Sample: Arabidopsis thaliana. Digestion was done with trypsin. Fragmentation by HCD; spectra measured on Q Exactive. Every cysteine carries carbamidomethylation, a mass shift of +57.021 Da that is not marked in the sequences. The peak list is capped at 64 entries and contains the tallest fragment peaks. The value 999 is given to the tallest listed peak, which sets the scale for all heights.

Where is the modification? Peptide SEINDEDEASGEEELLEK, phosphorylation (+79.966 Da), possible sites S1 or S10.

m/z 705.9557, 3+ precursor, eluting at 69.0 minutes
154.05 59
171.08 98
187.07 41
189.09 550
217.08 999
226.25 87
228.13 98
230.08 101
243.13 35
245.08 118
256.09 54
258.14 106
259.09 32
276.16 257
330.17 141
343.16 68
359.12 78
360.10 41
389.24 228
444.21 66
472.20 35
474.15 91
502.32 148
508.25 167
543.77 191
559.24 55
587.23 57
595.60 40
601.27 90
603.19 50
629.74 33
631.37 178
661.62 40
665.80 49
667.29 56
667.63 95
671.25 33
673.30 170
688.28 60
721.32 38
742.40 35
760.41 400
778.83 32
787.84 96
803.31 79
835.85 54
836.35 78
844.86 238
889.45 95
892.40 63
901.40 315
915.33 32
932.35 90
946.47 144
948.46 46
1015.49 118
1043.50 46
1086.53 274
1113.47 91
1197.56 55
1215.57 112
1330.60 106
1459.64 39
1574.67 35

Take b2 at 217.08, b3 at 330.17 and y9 at 1113.47: this evidence fits S10 and not S1. Localized to S10: SEINDEDEAS[+79.9663]GEEELLEK.

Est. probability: 99%
Peak identities:
187.07	internal GE
189.09	a2
217.08	b2
228.13	internal IN
230.08	internal ND
243.13	internal EI
245.08	internal DE
258.14	y2-H2O
259.09	internal EE
276.16	y2
330.17	b3
343.16	internal IND
359.12	internal NDE
360.10	internal DED
389.24	y3
444.21	b4
472.20	internal EIND
474.15	internal NDED
502.32	y4
508.25	y9-H3PO4 2+
543.77	y10-H3PO4 2+
559.24	b5
631.37	y5
665.80	y12-H3PO4 2+
671.25	b6-NH3
673.30	prec-H3PO4 3+
688.28	b6
742.40	y6-H2O
760.41	y6
787.84	y14-H3PO4 2+
803.31	b7
844.86	y15-H3PO4 2+
889.45	y7
901.40	y16-H3PO4 2+
915.33	b8-NH3
932.35	b8
946.47	y8
1015.49	y9-H3PO4
1086.53	y10-H3PO4
1113.47	y9
1215.57	y11-H3PO4
1330.60	y12-H3PO4
1459.64	y13-H3PO4
1574.67	y14-H3PO4